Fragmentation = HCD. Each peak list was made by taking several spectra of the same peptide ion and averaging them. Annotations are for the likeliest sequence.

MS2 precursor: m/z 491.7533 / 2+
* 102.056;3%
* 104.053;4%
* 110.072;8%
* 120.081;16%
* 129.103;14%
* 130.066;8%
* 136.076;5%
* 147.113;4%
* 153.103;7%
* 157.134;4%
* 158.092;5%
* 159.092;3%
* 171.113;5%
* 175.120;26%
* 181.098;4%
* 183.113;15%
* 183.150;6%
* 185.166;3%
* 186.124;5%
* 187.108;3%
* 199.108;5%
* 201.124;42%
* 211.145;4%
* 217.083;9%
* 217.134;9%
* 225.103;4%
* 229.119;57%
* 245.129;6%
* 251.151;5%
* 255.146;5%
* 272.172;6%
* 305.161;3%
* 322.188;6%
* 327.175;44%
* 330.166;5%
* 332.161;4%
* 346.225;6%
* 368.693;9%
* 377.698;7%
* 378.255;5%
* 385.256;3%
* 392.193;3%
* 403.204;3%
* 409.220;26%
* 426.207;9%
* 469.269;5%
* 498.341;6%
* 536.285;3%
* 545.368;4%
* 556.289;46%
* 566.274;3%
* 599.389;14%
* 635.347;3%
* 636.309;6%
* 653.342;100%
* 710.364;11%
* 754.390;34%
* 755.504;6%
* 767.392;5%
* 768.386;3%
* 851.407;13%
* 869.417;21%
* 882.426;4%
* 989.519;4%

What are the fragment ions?
175.120: y1 +R, 322.188: y2 +F, 409.220: y3 +S, 556.289: y4 +F, 653.342: y5 +P, 327.175: y5(2+), 754.390: y6 +T, 377.698: y6(2+), 869.417: y7 +D, 229.119: b2 +LD, 330.166: b3 +T, 158.092: y1-17, 305.161: y2-17, 392.193: y3-17, 636.309: y5-17, 368.693: y6-18(2+), 851.407: y7-18, 426.207: y7-18(2+), 201.124: a2, 171.113: internal TP-28, 181.098: internal TP-18, 199.108: internal TP, 217.083: internal DT, 217.134: internal PF-28, 245.129: internal PF, 332.161: internal PFS, 120.081: immonium F

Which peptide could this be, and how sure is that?
1. LDTPFSFR | confident, 99%

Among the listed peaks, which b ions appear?
b2 and b3.

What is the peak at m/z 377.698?
What appears at m/z 377.698 is y6(2+), namely the last 6 residues (TPFSFR), charge 2+.

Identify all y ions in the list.
y1, y2, y3, y4, y5, y6 and y7.

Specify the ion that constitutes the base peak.
That peak, m/z 653.342, is y5: the last 5 residues (PFSFR), charge 1+.